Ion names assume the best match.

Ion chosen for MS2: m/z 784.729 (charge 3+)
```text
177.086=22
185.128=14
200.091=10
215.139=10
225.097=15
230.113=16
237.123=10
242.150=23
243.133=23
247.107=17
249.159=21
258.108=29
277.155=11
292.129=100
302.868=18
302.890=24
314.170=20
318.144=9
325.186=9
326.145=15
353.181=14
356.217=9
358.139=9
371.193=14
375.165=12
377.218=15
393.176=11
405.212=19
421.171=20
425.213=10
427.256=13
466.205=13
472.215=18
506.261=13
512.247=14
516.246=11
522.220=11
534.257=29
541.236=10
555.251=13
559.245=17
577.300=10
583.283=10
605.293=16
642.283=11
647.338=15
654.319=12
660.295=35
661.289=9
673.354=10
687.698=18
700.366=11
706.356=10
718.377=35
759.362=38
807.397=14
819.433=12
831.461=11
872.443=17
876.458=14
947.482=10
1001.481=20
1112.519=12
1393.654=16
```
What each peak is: 177.086 y2, 185.128 int. LA, 215.139 int. IE-CO, 225.097 int. SH, 230.113 y3-H2O, 242.150 int. LQ, 243.133 int. IE, 249.159 int. YI-CO, 258.108 int. QE, 277.155 int. YI, 292.129 b3, 314.170 int. ELA, 326.145 int. TSH, 353.181 int. QEI-H2O, 356.217 int. IEL, 371.193 int. QEI, 375.165 int. QTY-H2O, 377.218 a4, 393.176 int. QTY, 405.212 b4, 421.171 int. YQE, 425.213 int. VTSH, 427.256 int. IELA, 472.215 y5, 506.261 a5, 516.246 b5-H2O, 522.220 int. TYQE, 534.257 b5, 541.236 y6-H2O, 559.245 y6, 642.283 y7-H2O, 647.338 b6, 660.295 y7, 700.366 b7-H2O, 718.377 b7, 759.362 y8, 831.461 b8, 872.443 y9, 1001.481 y10, 1112.519 y11-NH3, 1393.654 y13
Proposed peptide: GAYIELALQTYQEIVTSHSAAS
Certainty: 0.99
Backbone bonds with an ion: 14 of 21; Protein match: Small ribosomal subunit protein mS22 (Mrps22, Q9CXW2); Residues: 338-359; Observed mass: 2351.165 Da; Stretches of unproven order: G1-Y3, T10-Q12, H18-A20, A21-S22

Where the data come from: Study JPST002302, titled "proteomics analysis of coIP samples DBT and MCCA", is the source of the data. Species of origin: Mus musculus. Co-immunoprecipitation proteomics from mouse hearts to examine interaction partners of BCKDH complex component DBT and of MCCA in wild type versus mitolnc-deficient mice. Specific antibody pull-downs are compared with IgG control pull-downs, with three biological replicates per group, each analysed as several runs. Sample conditions: genotype: wild type; treatment: IgG control pull-down. Digestion of the proteins employed trypsin. Mass spectrometer: Q Exactive. Fragmentation method: HCD.